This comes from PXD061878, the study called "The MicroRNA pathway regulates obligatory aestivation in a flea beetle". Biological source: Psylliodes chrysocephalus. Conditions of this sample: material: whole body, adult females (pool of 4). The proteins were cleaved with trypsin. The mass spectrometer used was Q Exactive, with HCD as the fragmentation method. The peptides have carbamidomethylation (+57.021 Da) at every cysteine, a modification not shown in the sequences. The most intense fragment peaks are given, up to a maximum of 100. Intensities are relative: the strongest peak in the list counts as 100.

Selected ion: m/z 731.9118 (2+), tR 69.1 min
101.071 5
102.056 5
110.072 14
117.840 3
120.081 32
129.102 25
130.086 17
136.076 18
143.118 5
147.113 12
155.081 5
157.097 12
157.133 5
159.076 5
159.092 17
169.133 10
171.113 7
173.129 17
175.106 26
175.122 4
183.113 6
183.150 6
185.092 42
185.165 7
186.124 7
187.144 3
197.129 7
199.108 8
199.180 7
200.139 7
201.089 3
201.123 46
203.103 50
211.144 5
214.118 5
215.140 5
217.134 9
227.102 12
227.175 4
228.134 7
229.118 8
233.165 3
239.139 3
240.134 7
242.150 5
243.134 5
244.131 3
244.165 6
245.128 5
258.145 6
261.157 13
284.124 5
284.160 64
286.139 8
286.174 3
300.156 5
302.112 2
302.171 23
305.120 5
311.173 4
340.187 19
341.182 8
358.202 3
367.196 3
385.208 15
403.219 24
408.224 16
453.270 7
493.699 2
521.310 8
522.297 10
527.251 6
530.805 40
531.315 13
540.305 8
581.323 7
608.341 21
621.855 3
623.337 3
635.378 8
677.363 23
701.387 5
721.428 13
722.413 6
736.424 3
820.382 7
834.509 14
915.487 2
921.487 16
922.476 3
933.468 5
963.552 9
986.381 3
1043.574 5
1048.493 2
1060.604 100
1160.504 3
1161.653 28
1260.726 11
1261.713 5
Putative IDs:
1. TTVTPELLSIFNK (high)
Chemical formula: C67H111N15O21
Mass error: +0.8 ppm
Cleavages seen: 11 of 12
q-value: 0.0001
Peaks accounted for:
- Imm-E, 102.056
- Imm-F, 120.081
- y1-H2O, 129.102
- y1-NH3, 130.086
- y1, 147.113
- internal TP-CO, 171.113
- internal TV-CO, 173.129
- a2, 175.106
- internal TV-H2O, 183.113
- b2-H2O, 185.092
- internal TP, 199.108
- internal LL-CO, 199.180
- internal TV, 201.123
- b2, 203.103
- internal EL-CO, 215.140
- internal PE, 227.102
- internal LL, 227.175
- internal EL, 243.134
- y2-NH3, 244.131
- y2, 261.157
- b3-H2O, 284.160
- b3, 302.171
- internal PEL, 340.187
- b4-H2O, 385.208
- b4, 403.219
- y3, 408.224
- internal PELL, 453.270
- y4, 521.310
- y9-NH3++, 522.297
- y9++, 530.805
- internal PELLS, 540.305
- y5, 608.341
- y11-H2O++, 621.855
- y6, 721.428
- y7, 834.509
- y8, 963.552
- y9-NH3, 1043.574
- y9, 1060.604
- y10, 1161.653
- y11, 1260.726